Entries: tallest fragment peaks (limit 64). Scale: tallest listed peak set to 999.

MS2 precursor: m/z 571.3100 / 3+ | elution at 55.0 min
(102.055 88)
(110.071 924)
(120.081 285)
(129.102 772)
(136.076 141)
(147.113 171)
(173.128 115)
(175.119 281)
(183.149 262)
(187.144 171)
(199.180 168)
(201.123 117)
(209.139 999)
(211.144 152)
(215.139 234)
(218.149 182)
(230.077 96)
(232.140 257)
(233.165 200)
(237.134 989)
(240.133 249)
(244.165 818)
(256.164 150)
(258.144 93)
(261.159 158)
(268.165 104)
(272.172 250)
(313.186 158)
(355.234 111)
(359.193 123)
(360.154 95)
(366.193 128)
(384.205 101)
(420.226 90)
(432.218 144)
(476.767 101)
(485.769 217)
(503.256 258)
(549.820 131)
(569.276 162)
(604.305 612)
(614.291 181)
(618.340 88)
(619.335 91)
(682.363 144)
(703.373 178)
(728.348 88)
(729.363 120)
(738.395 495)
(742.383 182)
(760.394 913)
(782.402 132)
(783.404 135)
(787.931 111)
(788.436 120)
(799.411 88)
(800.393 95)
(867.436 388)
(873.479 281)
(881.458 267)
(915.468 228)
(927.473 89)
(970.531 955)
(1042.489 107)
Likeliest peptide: HVFTEKPLGVTAAEGR
Conf.: firm
Mods: none
Elemental formula: C76H122N22O23
Precursor mass error: +1.7 ppm
Observed mass: 1710.908 Da
Assigned peaks: y1 +R at 175.119, y2 +G at 232.140, y4 +AE at 432.218, y5 +A at 503.256, y6 +T at 604.305, y7 +V at 703.373, y8 +G at 760.394, y9 +L at 873.479, y10 +P at 970.531, y10(2+) at 485.769, y11(2+) +K at 549.820, y14(2+) +FTE at 738.395, y15(2+) +V at 787.931, b2 +HV at 237.134, b3 +F at 384.205, b5 +TE at 614.291, b6 +K at 742.383, b7(2+) +P at 420.226, b8(2+) +L at 476.767, b3-18 at 366.193, a2 at 209.139, internal VT-28 at 173.128, internal PL-28 at 183.149, internal VT at 201.123, internal PL at 211.144, internal EK-18 at 240.133, internal EK at 258.144, internal PLG at 268.165, internal TEK at 359.193, imm E at 102.055, imm H at 110.071, imm F at 120.081, y15(2+)+i at 788.436

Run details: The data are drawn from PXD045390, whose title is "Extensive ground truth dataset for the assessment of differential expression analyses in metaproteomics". Proteins were subjected to digestion with trypsin. These are HCD spectra acquired on Orbitrap Exploris 480.